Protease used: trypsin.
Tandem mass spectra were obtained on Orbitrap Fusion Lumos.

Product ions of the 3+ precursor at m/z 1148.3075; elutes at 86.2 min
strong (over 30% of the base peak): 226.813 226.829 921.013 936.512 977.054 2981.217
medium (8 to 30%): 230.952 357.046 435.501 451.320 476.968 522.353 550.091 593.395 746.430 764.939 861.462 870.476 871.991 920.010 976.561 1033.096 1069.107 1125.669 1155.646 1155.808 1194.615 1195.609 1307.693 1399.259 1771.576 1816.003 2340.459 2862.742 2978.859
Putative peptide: [+304.2071]-GAELAN[+0.9840]SFK[+304.2071]PDVIIALGGGSPMDAAK[+304.2071]
Confidence: fairly high, 90%
Also possible: none in contention
PTMs: a TMTpro tag on the N-terminus, deamidation on N6, a TMTpro tag on K9 and a TMTpro tag on K26 | Formula: C135[13C]21H255N31[15N]6O46S | Precursor error: +0.2 ppm | Backbone bonds with an ion: 12 of 25
Fragment matches:
mz,ion
451.320,y1
522.353,y2
593.395,y3
746.430,b5
861.462,b6
870.476,b11^2+
920.010,b12^2+
936.512,y6
976.561,b13^2+
1033.096,b14^2+
1194.615,y10
1195.609,y10 iso1
1307.693,y11